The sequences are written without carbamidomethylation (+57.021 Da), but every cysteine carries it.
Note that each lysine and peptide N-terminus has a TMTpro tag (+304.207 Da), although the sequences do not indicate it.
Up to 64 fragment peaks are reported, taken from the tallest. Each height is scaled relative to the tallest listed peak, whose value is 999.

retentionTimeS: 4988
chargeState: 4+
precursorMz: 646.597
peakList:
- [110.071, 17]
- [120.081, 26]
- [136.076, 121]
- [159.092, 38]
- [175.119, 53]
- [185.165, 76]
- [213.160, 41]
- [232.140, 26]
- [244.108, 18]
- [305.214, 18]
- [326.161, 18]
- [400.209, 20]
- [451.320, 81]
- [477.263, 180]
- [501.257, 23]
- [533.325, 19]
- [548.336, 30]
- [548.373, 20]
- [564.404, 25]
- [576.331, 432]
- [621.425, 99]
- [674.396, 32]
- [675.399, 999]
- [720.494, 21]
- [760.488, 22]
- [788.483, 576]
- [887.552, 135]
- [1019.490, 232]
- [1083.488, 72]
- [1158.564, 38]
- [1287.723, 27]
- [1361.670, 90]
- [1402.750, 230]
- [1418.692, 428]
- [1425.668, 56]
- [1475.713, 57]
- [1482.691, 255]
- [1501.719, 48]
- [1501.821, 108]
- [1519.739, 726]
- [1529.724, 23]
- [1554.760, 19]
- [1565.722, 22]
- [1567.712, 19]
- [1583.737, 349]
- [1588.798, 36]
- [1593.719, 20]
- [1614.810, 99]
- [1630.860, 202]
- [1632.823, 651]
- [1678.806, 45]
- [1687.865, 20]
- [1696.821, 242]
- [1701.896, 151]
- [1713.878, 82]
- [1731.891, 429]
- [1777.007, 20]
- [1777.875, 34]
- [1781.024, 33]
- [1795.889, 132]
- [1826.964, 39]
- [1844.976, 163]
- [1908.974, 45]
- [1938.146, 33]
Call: GDVVIVLTGWRPGSGFTNTM[Oxidation]R (confidence 99%)
Intensity explained: 79%; Bond coverage: 10 of 20; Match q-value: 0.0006; Measured neutral mass: 2582.359 Da; Order not fixed by the main ion series: G1-D2, W10-R11, P12-M20
Annotation: Imm-F at 120.08, Imm-W at 159.09, y1 at 175.12, VI-CO internal at 185.17, VI internal at 213.16, GW internal at 244.11, cleaved tag at 305.21, GWR internal at 400.21, b2 at 477.26, TGWR internal at 501.26, a3 at 548.34, b3 at 576.33, b4 at 675.40, a5 at 760.49, b5 at 788.48, b6 at 887.55, y10-CH4SO at 1019.49, y10 at 1083.49, y12-CH4SO at 1361.67, y13-CH4SO at 1418.69, y12 at 1425.67, y13 at 1482.69, y14-CH4SO at 1519.74, y14-H2O at 1565.72, y14 at 1583.74, y15-CH4SO at 1632.82, y15-H2O at 1678.81, y15 at 1696.82, y16-CH4SO at 1731.89, y16-H2O at 1777.88, y16 at 1795.89, y17-CH4SO at 1844.98, y17 at 1908.97

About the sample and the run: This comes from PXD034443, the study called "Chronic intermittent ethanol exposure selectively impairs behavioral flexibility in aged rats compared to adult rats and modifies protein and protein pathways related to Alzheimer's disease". The sample was taken from Rattus norvegicus. Conditions of this sample: material: hippocampus; time: young adult (8 weeks old at start); tmt mix: ethanol gavage and water gavage rats; fraction: 22. Proteolysis: trypsin. The experiment used Q Exactive HF as its mass spectrometer.